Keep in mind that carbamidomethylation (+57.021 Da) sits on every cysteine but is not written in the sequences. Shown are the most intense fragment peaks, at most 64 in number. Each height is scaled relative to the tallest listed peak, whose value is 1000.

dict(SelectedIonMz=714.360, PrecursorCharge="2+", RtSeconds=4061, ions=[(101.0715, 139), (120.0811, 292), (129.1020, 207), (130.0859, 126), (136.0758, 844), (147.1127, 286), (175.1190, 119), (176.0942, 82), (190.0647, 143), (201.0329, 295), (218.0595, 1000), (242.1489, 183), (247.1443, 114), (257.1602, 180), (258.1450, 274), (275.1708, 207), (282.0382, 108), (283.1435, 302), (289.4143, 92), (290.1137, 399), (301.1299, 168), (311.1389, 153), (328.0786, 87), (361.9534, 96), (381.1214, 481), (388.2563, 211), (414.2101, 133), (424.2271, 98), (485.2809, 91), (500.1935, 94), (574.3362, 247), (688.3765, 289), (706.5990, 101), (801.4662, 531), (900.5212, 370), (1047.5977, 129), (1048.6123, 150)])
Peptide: GCYFVLNWLQK
Assignment confidence: 0.99
Also possible: none close
Elemental formula: C68H98N16O16S; Calculated monoisotopic mass: 1426.7067 Da; Backbone bonds with an ion: 9 of 10; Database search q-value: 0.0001; Precursor neutral mass: 1426.705 Da
Assigned peaks:
m/z 147.1127: y1
m/z 275.1708: y2
m/z 388.2563: y3
m/z 574.3362: y4
m/z 688.3765: y5
m/z 801.4662: y6
m/z 900.5212: y7
m/z 1047.5977: y8
m/z 218.0595: b2
m/z 381.1214: b3
m/z 129.1020: y1-H2O
m/z 130.0859: y1-NH3
m/z 257.1602: y2-H2O
m/z 258.1450: y2-NH3
m/z 190.0647: a2
m/z 242.1489: internal-LQ
m/z 247.1443: internal-FV
m/z 283.1435: internal-YF-CO
m/z 301.1299: internal-NW
m/z 311.1389: internal-YF
m/z 414.2101: internal-LNW
m/z 101.0715: immonium Q
m/z 120.0811: immonium F
m/z 136.0758: immonium Y

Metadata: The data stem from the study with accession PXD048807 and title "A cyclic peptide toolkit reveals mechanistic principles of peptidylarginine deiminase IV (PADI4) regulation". The biological material was derived from Mus musculus. Sample details: strain: E14 mouse embryonic stem cells; material: cell lysate; genotype: stable expression of human PADI4; extract: cyclic peptide pull-down. Cleavage enzyme: trypsin. Spectra were acquired by HCD fragmentation; the instrument was Q Exactive.